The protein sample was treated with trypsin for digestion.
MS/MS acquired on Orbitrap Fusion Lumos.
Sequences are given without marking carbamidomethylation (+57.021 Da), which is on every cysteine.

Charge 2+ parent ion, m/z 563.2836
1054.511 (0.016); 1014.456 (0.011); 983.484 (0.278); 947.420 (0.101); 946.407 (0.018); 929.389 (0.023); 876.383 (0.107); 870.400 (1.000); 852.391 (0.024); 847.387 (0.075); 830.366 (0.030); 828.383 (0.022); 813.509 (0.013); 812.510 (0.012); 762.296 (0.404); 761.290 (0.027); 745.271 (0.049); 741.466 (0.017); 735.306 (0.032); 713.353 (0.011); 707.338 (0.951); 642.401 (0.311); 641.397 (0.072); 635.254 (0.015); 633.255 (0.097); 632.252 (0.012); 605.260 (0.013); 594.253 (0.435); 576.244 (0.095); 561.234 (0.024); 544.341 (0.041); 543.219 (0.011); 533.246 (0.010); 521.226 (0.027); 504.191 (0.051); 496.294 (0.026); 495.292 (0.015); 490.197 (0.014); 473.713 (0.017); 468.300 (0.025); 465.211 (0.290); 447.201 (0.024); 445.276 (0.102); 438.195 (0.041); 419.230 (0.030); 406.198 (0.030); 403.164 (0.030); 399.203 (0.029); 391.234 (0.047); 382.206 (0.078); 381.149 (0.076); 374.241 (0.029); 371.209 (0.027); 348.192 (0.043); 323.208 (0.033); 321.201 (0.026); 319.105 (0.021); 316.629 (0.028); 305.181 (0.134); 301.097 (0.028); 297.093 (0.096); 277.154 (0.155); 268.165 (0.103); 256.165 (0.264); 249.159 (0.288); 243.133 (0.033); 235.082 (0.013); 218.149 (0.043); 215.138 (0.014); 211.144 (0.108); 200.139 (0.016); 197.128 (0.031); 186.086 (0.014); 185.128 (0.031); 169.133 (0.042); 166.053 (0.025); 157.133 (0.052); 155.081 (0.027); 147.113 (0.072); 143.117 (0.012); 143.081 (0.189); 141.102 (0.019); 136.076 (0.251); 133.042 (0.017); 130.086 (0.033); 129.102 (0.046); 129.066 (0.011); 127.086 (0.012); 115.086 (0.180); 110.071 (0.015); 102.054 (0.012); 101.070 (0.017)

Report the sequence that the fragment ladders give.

Precursor m/z 563.2836 at 2+ works out to 1124.553 Da neutral mass.

Reading from the C-terminal end, the y series starts at water plus a proton (19.018):
y1 147.113: +128.095 = K
y2 218.149: +71.036 = A
y3 305.181: +87.032 = S
y4 465.211: +160.030 = C(+57.02)
y5 594.253: +129.042 = E
y6 707.338: +113.085 = L/I
y7 870.400: +163.062 = Y
y8 983.484: +113.084 = L/I
Spacing between the final y ion and MH+: 142.08 = a gap consistent with A + A

Reading from the N-terminal end, the b series starts at a proton (1.007):
b2 143.081: +142.074 = a gap consistent with A + A
b3 256.165: +113.084 = L/I
b4 419.230: +163.065 = Y

The steps fix <142.074>LYLECSAK, where a mass stands for residues that they leave open. L stands for leucine or isoleucine, which have the same mass.

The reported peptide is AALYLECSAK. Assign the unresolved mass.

142.074 Da is AA, whose residues add up to 142.074.
Total: 1124.554 Da calculated, 1124.553 Da from the precursor.

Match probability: 0.99
Peak annotations: Imm-E (102.054), a2 (115.086), y1-H2O (129.102), y1-NH3 (130.086), Imm-C(cam) (133.042), Imm-Y (136.076), b2 (143.081), y1 (147.113), internal AL-CO (157.133), internal AL (185.128), y2-H2O (200.139), internal LE-CO (215.138), y2 (218.149), internal LE (243.133), internal LY-CO (249.159), b3 (256.165), internal LY (277.154), internal CSA-H2O (301.097), y3 (305.181), internal CSA (319.105), internal ALY (348.192), a4 (391.234), internal LEC (403.164), internal YLE (406.198), b4 (419.230), y4-H2O (447.201), y4 (465.211), internal LECS (490.197), y5-H2O (576.244), y5 (594.253), y6 (707.338), y7-H2O (852.391), y7 (870.400), y8 (983.484)